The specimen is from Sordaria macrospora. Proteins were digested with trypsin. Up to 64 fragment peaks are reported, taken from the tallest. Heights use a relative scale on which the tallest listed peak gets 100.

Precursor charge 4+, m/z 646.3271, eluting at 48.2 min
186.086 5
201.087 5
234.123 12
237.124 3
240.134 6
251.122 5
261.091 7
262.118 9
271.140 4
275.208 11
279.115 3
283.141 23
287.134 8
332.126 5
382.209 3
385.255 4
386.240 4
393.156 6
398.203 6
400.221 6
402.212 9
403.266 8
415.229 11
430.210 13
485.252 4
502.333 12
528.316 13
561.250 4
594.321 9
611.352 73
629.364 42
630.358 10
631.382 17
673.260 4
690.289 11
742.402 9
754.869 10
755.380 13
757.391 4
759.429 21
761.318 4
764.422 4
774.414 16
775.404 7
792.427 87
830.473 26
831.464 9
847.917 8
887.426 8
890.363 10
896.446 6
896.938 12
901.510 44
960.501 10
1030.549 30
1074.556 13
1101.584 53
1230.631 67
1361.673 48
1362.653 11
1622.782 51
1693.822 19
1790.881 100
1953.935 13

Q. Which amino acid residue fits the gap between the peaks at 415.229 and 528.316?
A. Difference 113.087, in line with leucine or isoleucine (L/I) (residue mass 113.084).

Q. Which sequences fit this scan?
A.
- KTGQLTYPANFMEAEAAQEVQKK, confident, 99%

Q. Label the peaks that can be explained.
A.
186.086  int GQ
201.087  int EA
234.123  int NF-CO
251.122  int FM-CO
261.091  int ME
262.118  int NF
271.140  int AAQ
275.208  y2
279.115  int FM
283.141  int PAN
287.134  int TGQ
332.126  int MEA
385.255  y3-H2O
386.240  y3-NH3
393.156  int NFM
398.203  b4-NH3
400.221  int TGQL
403.266  y3
415.229  b4
430.210  int PANF
502.333  y4
528.316  b5
561.250  int PANFM
611.352  b6-H2O
629.364  b6
631.382  y5
690.289  int PANFME
742.402  y6-NH3
754.869  y13++
759.429  y6
774.414  b7-H2O
775.404  b7-NH3
792.427  b7
830.473  y7
887.426  y16-NH3++
901.510  y8
960.501  b9
1030.549  y9
1074.556  b10
1101.584  y10
1230.631  y11
1361.673  y12
1622.782  y14
1693.822  y15
1790.881  y16
1953.935  y17

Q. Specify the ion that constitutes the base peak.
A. That's y16 at m/z 1790.881, in other words the last 16 residues (PANFMEAEAAQEVQKK), charge 1+.

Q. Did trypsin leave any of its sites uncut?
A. Missed cleavage count: 2; located after K1 and K22.